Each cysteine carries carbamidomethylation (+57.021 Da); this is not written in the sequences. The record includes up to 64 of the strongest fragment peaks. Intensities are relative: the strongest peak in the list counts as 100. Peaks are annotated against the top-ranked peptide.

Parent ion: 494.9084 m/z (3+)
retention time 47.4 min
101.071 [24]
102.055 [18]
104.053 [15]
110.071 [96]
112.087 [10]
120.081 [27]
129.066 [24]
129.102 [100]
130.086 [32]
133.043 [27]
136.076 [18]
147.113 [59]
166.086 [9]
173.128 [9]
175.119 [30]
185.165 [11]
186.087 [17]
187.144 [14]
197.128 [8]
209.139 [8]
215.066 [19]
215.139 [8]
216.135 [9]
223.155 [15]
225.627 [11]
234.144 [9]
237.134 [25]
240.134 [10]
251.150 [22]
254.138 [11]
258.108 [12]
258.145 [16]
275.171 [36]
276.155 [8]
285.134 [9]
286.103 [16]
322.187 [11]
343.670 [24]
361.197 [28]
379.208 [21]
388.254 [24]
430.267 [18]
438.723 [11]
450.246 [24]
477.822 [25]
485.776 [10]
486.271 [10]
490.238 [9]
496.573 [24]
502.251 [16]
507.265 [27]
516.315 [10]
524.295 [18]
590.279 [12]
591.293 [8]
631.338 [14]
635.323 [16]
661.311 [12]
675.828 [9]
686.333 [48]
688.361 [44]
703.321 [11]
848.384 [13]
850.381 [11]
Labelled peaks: 101.07 -> imm. Q | 110.07 -> imm. H | 129.07 -> int(AG) | 129.10 -> y1-H2O | 130.09 -> y1-NH3 | 133.04 -> imm. C(cam) | 147.11 -> y1 | 186.09 -> int(GQ) | 223.16 -> a2 | 225.63 -> b4(2+) | 251.15 -> b2 | 254.14 -> b5(2+) | 258.15 -> y3-NH3 | 275.17 -> y3 | 361.20 -> b3-H2O | 379.21 -> b3 | 388.25 -> y4 | 450.25 -> b4 | 490.24 -> b5-NH3 | 507.27 -> b5 | 516.32 -> y5 | 631.34 -> y6 | 635.32 -> b6 | 688.36 -> y7 | 848.38 -> y8
Proposed sequence: HIQAGQCGN(deam)QIGAK (prob. 45%); or HLQAGQCGN(deam)QIGAK (prob. 45%)
The sequence fits with Ile and with Leu.

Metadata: The sample analysed here came from Homo sapiens. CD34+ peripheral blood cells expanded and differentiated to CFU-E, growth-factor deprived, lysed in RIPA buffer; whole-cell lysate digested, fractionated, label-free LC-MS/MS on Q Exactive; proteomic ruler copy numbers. Sample details: strain: primary erythroid progenitor (CFU-E) cells; material: whole cell lysate; clinical group: healthy donor; treatment: unstimulated, growth factor deprived; method: label-free LC-MS/MS, Q Exactive. Fragment ions were generated by HCD.